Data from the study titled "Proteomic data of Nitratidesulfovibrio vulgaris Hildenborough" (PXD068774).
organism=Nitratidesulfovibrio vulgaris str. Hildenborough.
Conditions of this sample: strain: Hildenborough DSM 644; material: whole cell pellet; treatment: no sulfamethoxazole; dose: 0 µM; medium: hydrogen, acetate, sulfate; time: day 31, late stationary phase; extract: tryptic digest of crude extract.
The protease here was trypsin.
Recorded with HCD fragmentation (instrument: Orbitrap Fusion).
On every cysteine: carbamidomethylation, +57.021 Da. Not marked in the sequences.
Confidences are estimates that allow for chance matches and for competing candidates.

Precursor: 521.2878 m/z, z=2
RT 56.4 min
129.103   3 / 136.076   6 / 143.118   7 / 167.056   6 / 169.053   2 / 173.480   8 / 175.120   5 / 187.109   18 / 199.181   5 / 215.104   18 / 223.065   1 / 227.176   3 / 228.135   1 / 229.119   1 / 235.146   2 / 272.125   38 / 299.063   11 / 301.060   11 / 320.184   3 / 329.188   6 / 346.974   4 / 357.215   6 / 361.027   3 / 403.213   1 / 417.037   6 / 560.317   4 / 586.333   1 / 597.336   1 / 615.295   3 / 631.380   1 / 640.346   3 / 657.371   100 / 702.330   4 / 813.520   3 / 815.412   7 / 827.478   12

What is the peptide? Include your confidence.
DVGIPGTGGLR
How sure: very strong, 99%
Next best: nothing close

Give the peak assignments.
175.12 (y1) | 187.11 (a2) | 215.10 (b2) | 228.14 (int GGL) | 272.13 (b3) | 320.18 (y7-H2O 2+) | 329.19 (y7 2+) | 560.32 (y6) | 640.35 (y7-NH3) | 657.37 (y7) | 827.48 (y9)